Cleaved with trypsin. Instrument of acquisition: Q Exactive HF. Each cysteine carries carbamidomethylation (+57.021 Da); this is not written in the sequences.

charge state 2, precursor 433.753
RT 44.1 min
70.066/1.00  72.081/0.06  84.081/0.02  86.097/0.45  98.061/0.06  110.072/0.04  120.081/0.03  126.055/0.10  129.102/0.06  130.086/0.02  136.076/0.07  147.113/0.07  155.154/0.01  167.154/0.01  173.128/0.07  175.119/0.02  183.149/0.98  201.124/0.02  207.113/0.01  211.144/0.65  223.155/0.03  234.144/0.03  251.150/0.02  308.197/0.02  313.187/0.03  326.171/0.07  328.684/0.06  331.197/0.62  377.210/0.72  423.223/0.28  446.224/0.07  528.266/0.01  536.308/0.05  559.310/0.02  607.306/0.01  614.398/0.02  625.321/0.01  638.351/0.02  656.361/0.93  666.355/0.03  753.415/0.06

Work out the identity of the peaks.
y_1+ +K (147.11); y_2+ +S (234.14); y_3+ +P (331.20); y_4+ +D (446.22); y_5+ +I (559.31); y_6+ +P (656.36); y_6++ (328.68); y_7+ +P (753.42); y_7++ (377.21); b_2+ +LP (211.14); b_3+ +P (308.20); b_5+ +ID (536.31); y_1-H2O+ (129.10); y_1-NH3+ (130.09); y_3-H2O+ (313.19); y_6-H2O+ (638.35); a_2+ (183.15); internal PID (326.17); internal PPID (423.22); internal PPIDPS (607.31); P immonium (70.07); K-NH3 immonium (84.08); L/I immonium (86.10)

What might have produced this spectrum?
LPPIDPSK
Confidence: 99%

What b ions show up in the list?
b2, b3 and b5.

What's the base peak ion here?
At m/z 70.066: P immonium, corresponding to the immonium ion of proline.